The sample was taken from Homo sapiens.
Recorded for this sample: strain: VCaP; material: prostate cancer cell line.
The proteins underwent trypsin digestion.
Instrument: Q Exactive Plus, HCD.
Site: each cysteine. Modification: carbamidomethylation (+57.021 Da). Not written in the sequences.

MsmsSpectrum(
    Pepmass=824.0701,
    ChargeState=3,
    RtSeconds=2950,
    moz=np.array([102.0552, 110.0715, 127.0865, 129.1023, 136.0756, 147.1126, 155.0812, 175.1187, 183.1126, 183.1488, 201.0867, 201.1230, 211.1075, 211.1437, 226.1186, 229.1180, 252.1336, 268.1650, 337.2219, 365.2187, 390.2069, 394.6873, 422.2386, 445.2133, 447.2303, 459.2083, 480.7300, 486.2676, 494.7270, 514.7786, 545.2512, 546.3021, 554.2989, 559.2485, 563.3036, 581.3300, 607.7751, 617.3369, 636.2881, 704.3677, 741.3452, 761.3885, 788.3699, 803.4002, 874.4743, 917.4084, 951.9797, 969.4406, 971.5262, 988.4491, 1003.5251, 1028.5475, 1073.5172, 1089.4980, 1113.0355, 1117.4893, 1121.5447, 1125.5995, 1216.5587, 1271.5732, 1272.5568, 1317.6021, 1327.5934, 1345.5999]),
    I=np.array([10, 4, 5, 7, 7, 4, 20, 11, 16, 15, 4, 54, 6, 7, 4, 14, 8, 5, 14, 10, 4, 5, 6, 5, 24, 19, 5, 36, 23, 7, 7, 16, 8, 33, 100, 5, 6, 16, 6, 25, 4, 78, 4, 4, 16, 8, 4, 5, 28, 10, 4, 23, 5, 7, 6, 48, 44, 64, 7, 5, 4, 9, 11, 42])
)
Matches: {"EVPGADRYQEAEPGPLGSAVGSQR": "99%"}
Mods: none
Precursor mass error: +0.0 ppm
Matched intensity: 73%
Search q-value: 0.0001
Protein's organism: Homo sapiens
Neutral mass: 2469.188 Da
Annotated peaks: [(102.0552, "a1"), (127.0865, "int PG-28"), (136.0756, "immonium Y"), (155.0812, "int PG"), (175.1187, "y1"), (183.1488, "int PL-28"), (201.0867, "int EA"), (201.1230, "a2"), (211.1075, "b2-18"), (211.1437, "int PL"), (226.1186, "int PGA"), (229.1180, "b2"), (252.1336, "int PGP"), (268.1650, "int GPL"), (365.2187, "int PGPL"), (390.2069, "y3"), (422.2386, "int PGPLG"), (447.2303, "y4"), (486.2676, "y10^2"), (514.7786, "y11^2"), (546.3021, "y5"), (554.2989, "y12-18^2"), (563.3036, "y12^2"), (617.3369, "y6"), (704.3677, "y7"), (761.3885, "y8"), (874.4743, "y9"), (971.5262, "y10"), (1028.5475, "y11"), (1113.0355, "y22-17^2"), (1121.5447, "y22^2"), (1125.5995, "y12"), (1216.5587, "b11"), (1317.6021, "a12"), (1327.5934, "b12-18"), (1345.5999, "b12")]